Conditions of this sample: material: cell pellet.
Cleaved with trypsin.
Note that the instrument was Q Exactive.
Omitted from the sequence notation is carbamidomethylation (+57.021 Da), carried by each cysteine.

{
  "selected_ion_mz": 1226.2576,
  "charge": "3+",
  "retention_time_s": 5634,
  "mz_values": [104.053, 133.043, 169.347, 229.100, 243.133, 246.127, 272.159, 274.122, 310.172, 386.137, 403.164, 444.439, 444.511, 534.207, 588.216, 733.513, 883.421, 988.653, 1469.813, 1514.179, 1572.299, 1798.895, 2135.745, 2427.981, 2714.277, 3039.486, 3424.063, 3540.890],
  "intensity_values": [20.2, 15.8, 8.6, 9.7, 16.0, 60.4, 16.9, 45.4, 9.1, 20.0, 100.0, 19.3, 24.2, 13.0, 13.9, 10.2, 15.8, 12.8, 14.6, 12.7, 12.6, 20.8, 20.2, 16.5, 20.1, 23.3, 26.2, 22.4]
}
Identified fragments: 310.17 y2, 883.42 y7, 1798.90 y15, 1572.30 y29(2+), 274.12 b2, 403.16 b3, 534.21 b4, 133.04 a1, 246.13 a2, 243.13 LE internal, 272.16 GTL internal, 104.05 imm. M
Matches:
1) CLEMALDGTLDGLSASMITTLDDTLRPFSQNYK: about even
Measured neutral mass: 3675.751 Da